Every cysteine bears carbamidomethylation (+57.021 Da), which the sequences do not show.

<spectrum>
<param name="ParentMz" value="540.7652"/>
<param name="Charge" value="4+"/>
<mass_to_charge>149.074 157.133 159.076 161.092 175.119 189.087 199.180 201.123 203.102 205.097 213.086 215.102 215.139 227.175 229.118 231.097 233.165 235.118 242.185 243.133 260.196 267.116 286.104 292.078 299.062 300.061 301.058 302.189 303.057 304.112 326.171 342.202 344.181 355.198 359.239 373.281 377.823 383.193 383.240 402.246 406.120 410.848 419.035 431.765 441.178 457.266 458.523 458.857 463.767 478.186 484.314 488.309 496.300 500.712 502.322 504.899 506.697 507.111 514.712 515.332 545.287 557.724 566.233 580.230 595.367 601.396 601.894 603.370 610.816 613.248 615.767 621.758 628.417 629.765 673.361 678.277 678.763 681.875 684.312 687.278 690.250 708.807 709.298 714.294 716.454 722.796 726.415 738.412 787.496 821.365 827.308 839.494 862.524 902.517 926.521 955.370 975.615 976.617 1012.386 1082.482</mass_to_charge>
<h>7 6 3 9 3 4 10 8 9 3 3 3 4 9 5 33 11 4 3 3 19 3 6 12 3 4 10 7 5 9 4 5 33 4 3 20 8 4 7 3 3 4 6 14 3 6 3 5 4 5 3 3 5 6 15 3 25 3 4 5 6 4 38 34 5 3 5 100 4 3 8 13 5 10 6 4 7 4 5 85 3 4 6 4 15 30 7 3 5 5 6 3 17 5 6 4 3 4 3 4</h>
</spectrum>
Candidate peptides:
1. MCNFHHQGFVDAITELLK | 99%
Modified residues: only the fixed ones
Molecular formula: C96H146N26O27S2
Calculated monoisotopic mass: 2159.0292 Da
Error: +1.1 ppm
Explained intensity: 60%
Protein's organism: Homo sapiens
Measured neutral mass: 2159.032 Da
Stretches of unproven order: M1-C2, F4-H5, L17-K18
Explained peaks: 199.180 is int(LL-CO) | 203.102 is int(TE-CO) | 205.097 is int(GF) | 213.086 is int(TE-H2O) | 215.102 is int(VD) | 215.139 is int(IT) | 227.175 is int(LL) | 231.097 is int(TE) | 242.185 is y2-H2O | 243.133 is int(EL) | 260.196 is y2 | 292.078 is b2 | 302.189 is y5²⁺ | 326.171 is int(ITE-H2O) | 344.181 is int(ITE) | 373.281 is y3 | 406.120 is b3 | 457.266 is int(ITEL) | 458.523 is b11³⁺ | 458.857 is b11³⁺+i | 478.186 is b7²⁺ | 484.314 is y4-H2O | 502.322 is y4 | 506.697 is b8²⁺ | 580.230 is b9²⁺ | 603.370 is y5 | 629.765 is b10²⁺ | 678.277 is b11-H2O²⁺ | 678.763 is b11-NH3²⁺ | 687.278 is b11²⁺ | 690.250 is b5 | 716.454 is y6 | 722.796 is b12²⁺ | 787.496 is y7 | 827.308 is b6 | 902.517 is y8 | 955.370 is b7 | 1012.386 is b8

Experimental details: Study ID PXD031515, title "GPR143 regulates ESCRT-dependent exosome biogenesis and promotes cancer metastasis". The sample was prepared from Homo sapiens. Instrument for these spectra: Q Exactive.